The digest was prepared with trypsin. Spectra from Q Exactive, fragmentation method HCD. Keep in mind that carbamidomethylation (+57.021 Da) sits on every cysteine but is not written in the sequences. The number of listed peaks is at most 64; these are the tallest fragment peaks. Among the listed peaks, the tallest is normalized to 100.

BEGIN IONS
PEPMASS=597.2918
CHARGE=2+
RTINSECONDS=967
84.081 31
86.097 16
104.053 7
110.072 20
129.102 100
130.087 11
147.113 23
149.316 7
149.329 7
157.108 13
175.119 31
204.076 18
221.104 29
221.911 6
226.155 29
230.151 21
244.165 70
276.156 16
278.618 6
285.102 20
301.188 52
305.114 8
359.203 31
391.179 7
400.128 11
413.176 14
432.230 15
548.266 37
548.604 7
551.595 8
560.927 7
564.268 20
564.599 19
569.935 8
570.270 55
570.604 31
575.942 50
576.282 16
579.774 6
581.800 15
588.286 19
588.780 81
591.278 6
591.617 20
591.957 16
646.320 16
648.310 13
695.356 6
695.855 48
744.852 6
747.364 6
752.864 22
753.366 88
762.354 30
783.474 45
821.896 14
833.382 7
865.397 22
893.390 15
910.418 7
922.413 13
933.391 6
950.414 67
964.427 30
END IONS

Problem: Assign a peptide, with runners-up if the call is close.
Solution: RQFSENMGPK (0.99)

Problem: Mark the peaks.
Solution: [(147.113, "y1"), (244.165, "y2"), (301.188, "y3"), (432.230, "b3"), (648.310, "b5"), (762.354, "b6"), (893.390, "b7"), (950.414, "b8"), (129.102, "y1-H2O"), (130.087, "y1-NH3"), (226.155, "y2-H2O"), (933.391, "b8-NH3"), (865.397, "a7"), (922.413, "a8"), (588.286, "precursor-H2O^2"), (588.780, "precursor-NH3^2"), (84.081, "imm(K-NH3)"), (104.053, "imm(M)")]

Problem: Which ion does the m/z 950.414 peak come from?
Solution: The peak at m/z 950.414 is assigned to b8, which represents the first 8 residues (RQFSENMG), charge 1+.

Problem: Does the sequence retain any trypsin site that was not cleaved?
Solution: 1, namely after R1.

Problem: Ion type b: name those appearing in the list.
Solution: b3, b5, b6, b7 and b8.